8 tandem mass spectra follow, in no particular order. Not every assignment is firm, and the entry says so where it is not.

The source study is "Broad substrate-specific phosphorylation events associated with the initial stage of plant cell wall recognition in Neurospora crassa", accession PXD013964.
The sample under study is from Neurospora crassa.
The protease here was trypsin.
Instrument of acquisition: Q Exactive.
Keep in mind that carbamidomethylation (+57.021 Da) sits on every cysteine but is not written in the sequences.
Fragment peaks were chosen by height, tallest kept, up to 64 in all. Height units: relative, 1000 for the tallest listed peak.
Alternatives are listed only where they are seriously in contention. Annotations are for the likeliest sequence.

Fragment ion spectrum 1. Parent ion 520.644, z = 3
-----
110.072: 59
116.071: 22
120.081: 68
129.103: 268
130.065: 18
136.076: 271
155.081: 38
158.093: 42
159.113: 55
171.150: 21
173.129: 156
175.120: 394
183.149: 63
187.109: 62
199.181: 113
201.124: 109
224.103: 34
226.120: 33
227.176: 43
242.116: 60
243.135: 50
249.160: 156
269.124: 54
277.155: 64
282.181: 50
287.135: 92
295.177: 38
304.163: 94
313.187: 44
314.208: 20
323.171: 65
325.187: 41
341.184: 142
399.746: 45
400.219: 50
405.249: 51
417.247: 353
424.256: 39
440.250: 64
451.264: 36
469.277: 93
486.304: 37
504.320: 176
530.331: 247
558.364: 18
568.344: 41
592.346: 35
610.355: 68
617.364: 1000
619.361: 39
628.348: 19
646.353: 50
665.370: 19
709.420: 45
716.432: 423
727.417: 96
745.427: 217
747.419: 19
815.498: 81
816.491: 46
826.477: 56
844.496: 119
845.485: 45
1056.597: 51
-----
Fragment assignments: immonium Y 136.076, int. PG 155.081, y1-NH3 158.093, int. SV-CO 159.113, int. SL-CO 173.129, y1 175.120, int. SV 187.109, int. LI-CO 199.181, int. SL 201.124, int. PGS-H2O 224.103, int. LI 227.176, int. PGS 242.116, int. IE 243.135, a2 249.160, b2 277.155, y2-NH3 287.135, y2 304.163, int. SLI 314.208, int. VPGS 341.184, y3-NH3 400.219, b3 405.249, y3 417.247, int. PGSVV 440.250, b4-H2O 486.304, b4 504.320, y4 530.331, y5 617.364, y6 716.432, b7-H2O 727.417, b7 745.427, y7 815.498, b8-H2O 826.477, b8 844.496
Match: YLKVPGSVVSLIER (prob. 0.99)
Mods: none
Precursor neutral mass: 1558.910 Da

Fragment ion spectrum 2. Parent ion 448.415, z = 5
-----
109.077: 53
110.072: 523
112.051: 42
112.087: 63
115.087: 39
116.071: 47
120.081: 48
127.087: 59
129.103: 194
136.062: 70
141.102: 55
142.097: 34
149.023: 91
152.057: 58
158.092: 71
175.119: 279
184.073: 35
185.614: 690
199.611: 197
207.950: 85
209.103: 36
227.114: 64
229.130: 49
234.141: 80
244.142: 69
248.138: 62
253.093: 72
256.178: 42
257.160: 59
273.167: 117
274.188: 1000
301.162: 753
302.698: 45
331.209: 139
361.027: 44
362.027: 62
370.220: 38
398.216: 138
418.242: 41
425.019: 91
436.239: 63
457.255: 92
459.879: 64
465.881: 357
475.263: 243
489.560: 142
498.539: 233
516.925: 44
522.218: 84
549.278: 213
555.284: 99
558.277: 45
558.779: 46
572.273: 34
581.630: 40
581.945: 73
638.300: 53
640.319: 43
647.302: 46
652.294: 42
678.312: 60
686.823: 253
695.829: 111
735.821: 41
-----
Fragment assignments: immonium H 110.072, immonium R-NH3 112.087, y1-NH3 158.092, y1 175.119, b4++ 199.611, int. AH 209.103, b2-NH3 227.114, b2 244.142, b5++ 248.138, y2-H2O 256.178, y2-NH3 257.160, a3 273.167, y2 274.188, b3 301.162, a4 370.220, b4 398.216, y14+++ 581.945, y5 647.302
Match: SRGPPPAHRPS(+79.97)RSQEEDVR (prob. 0.45); or SRGPPPAHRPSRS(+79.97)QEEDVR (prob. 0.45)
These differ only in where the modification sits.
Precursor neutral mass: 2237.039 Da

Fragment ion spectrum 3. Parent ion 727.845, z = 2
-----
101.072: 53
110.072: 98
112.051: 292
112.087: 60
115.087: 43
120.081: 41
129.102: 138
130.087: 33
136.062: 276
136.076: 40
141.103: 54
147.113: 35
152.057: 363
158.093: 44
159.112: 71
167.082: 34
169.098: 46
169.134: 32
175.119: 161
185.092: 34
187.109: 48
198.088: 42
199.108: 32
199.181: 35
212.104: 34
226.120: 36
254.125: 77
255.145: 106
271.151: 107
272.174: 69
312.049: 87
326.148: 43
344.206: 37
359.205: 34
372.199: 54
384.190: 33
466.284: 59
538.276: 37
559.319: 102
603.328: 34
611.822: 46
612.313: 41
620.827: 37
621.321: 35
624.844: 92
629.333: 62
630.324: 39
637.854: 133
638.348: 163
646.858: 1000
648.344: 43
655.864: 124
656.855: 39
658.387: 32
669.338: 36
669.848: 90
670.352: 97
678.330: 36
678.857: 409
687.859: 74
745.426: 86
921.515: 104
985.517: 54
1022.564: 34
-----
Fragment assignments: immonium R-NH3 112.087, y1-NH3 158.093, y1 175.119, b2-NH3 254.125, y2-NH3 255.145, b2 271.151, y2 272.174, a3 344.206, y3 359.205, b3 372.199, b5-H3PO4 538.276, y5 559.319, precursor-H3PO4++ 678.857, y9-H3PO4 985.517
Match: NRTPS(+79.97)M(+15.99)LVTSPR (prob. 0.95)
Mods: phosphorylation on S5 and oxidation on M6
Precursor neutral mass: 1453.675 Da

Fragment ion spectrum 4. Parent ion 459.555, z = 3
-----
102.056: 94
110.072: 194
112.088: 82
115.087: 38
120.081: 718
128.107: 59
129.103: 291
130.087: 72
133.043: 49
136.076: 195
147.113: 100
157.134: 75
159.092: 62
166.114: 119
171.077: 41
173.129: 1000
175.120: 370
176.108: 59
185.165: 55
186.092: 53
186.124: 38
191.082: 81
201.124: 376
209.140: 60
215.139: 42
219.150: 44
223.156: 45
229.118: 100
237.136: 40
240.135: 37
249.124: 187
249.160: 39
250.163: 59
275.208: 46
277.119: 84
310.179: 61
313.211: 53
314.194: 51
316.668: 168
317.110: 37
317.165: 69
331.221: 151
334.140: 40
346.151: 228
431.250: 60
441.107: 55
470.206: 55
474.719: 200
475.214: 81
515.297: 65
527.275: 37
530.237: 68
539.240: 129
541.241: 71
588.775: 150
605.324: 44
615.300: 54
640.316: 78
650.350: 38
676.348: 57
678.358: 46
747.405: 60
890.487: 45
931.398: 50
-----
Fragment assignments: immonium E 102.056, immonium R-NH3 112.088, immonium W 159.092, y2++ 166.114, a2 173.129, y1 175.120, b2 201.124, int. VE 229.118, y2-H2O 313.211, y2-NH3 314.194, y4++ 316.668, int. SGGD 317.110, y2 331.221, y8++ 474.719, y9-H2O++ 530.237, y9++ 539.240, y10++ 588.775, y4-NH3 615.300
Match: SLVESGGDWDRR (prob. 0.99)
Mods: none
Precursor neutral mass: 1375.643 Da

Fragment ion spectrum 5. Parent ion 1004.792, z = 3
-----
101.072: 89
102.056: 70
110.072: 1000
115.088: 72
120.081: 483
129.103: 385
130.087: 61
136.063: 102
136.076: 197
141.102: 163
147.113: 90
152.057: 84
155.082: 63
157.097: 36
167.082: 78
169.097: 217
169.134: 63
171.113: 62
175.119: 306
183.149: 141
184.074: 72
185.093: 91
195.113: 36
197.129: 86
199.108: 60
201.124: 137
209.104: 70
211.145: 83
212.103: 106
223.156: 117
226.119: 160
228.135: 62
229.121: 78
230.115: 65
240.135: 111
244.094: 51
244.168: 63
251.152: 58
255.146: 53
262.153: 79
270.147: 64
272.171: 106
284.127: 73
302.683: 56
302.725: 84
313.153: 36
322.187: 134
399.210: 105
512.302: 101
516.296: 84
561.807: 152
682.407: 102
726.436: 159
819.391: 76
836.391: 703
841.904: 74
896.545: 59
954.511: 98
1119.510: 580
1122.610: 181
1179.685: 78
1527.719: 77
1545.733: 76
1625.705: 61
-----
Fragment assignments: immonium Q 101.072, a1 102.056, immonium H 110.072, immonium F 120.081, immonium Y 136.076, int. PA-CO 141.102, int. PA 169.097, y1 175.119, int. IP-CO 183.149, a2 199.108, int. AH 209.104, int. IP 211.145, int. PN 212.103, int. HI-CO 223.156, y3++ 226.119, int. HI 251.152, a3 270.147, int. PAD 284.127, y5++ 313.153, y2 322.187, y7 836.391, b15-H3PO4++ 841.904, y10 1119.510, b14-H3PO4 1545.733, b14-H2O 1625.705
Match: EPAPS(+79.97)YRQSFDTLAHIPADPNSSEFR (prob. 0.55); or EPAPSYRQS(+79.97)FDTLAHIPADPNSSEFR (prob. 0.20); or EPAPSYRQSFDT(+79.97)LAHIPADPNSSEFR (prob. 0.10)
These differ only in where the modification sits.
Precursor neutral mass: 3011.354 Da

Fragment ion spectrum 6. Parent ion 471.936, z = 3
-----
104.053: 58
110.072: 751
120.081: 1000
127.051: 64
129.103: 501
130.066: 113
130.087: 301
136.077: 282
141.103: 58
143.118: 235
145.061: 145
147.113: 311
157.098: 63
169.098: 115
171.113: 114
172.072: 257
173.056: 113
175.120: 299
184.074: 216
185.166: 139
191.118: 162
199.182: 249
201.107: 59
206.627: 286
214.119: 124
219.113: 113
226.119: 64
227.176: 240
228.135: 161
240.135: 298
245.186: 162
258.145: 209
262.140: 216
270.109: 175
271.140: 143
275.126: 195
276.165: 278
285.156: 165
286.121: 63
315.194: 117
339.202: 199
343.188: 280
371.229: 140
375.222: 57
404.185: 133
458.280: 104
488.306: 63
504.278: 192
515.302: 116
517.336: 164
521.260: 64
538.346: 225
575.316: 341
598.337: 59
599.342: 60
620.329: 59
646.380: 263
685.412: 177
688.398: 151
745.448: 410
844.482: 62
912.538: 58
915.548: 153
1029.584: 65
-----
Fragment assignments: y1-H2O 129.103, y2-NH3++ 130.066, y1-NH3 130.087, a2 145.061, y1 147.113, b2 173.056, a3 258.145, int. VNG 271.140, int. NGL 285.156, y3-H2O 371.229, y8++ 458.280, b10-H2O++ 504.278, y9++ 515.302, y4 517.336, y5 646.380, y6 745.448, y8 915.548
Match: DGIVNGLVEKLEK (prob. 0.99)
Mods: none
Precursor neutral mass: 1412.786 Da

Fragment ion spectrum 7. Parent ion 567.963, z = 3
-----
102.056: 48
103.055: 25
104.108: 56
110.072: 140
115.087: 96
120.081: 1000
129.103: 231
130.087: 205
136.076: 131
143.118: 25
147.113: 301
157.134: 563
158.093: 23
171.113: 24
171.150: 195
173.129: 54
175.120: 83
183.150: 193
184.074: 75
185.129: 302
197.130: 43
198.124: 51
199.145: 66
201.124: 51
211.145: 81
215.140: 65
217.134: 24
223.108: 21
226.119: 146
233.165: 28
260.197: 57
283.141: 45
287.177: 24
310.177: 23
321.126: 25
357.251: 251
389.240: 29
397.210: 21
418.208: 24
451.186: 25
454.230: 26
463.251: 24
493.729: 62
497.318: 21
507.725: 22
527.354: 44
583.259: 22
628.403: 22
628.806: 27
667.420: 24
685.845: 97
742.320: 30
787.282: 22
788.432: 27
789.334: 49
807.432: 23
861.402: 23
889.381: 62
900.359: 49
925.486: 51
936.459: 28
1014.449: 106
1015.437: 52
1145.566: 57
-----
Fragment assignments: immonium H 110.072, immonium F 120.081, y1-H2O 129.103, y1-NH3 130.087, immonium Y 136.076, int. GL-CO 143.118, y1 147.113, a2 157.134, int. GL 171.113, int. LP-CO 183.150, b2 185.129, int. PQ-CO 198.124, int. LP 211.145, int. PQ 226.119, y2 260.197, int. PQG 283.141, y3 357.251, y8++ 463.251, y5 527.354, int. PQGYH 583.259, y6 628.403, y11-NH3++ 628.806, y12++ 685.845, y7 788.432, y8 925.486, y10 1145.566
Match: ALFPQGYHCTGLPIK (prob. 0.99)
Mods: only the fixed ones
Precursor neutral mass: 1700.867 Da

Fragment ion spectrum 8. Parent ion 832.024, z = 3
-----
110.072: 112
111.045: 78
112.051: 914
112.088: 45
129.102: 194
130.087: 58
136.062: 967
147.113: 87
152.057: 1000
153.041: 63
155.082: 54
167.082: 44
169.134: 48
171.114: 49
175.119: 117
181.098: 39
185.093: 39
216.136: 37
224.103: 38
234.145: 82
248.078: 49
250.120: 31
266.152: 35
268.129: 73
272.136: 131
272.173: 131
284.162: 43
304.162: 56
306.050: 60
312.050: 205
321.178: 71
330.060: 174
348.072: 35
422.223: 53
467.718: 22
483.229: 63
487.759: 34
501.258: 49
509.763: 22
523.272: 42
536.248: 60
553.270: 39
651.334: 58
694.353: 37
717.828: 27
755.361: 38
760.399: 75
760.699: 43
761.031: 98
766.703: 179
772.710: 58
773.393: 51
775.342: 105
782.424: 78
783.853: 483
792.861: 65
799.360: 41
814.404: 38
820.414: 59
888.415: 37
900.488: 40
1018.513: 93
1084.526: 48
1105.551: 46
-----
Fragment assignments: immonium H 110.072, immonium R-NH3 112.088, y1-H2O 129.102, y1-NH3 130.087, y1 147.113, y2-H2O 216.136, y2 234.145, b2 272.136, y3 321.178, y4 422.223, y5 523.272, y7 651.334, y14++ 717.828, precursor-H3PO4+++ 799.360
Match: RDS(+79.97)RAS(+79.97)NIHENGFAQGATTSSK (prob. 0.90)
Mods: phosphorylation on S3 and phosphorylation on S6
Precursor neutral mass: 2493.050 Da